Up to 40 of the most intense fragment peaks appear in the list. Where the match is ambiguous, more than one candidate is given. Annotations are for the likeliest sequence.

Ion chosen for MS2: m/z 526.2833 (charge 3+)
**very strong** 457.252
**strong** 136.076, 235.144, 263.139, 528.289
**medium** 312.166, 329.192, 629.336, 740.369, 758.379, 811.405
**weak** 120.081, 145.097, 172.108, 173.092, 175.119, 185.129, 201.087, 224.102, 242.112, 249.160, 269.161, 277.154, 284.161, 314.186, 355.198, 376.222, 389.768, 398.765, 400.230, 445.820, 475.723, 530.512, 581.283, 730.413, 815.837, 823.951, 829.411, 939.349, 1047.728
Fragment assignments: 136.08 = immonium Y | 145.10 = int(TA-CO) | 173.09 = int(TA) | 175.12 = y1 | 185.13 = int(LA) | 201.09 = int(AE) | 235.14 = a2 | 249.16 = int(YL-CO) | 263.14 = b2 | 277.15 = int(YL) | 312.17 = y3-NH3 | 329.19 = y3 | 376.22 = b3 | 400.23 = y4 | 457.25 = y5 | 528.29 = y6 | 629.34 = y7 | 730.41 = b7-H2O | 740.37 = y8-H2O | 758.38 = y8 | 811.41 = y9-H2O | 829.41 = y9
Proposed peptides:
1. VYLASTLAETAGAPGR, probability 99%
PTMs: none; Elemental formula: C69H113N19O23; Share of listed intensity explained: 87%; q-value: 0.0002; Precursor neutral mass: 1575.828 Da; Order not fixed by the main ion series: V1-Y2, A4-L7, P14-G15

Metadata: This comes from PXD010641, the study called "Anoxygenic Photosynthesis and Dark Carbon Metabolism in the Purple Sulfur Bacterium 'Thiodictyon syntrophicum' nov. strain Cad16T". The material is from Candidatus Thiodictyon syntrophicum str. Cad16. The sample: strain: Cad16T; genome: GCA_002813775.1; material: cells from in situ dialysis bag culture; medium: autotrophic Pfennig's medium II; setting: Lake Cadagno chemocline, in situ. The peptides result from digestion with trypsin. Spectra from Q Exactive, fragmentation method HCD.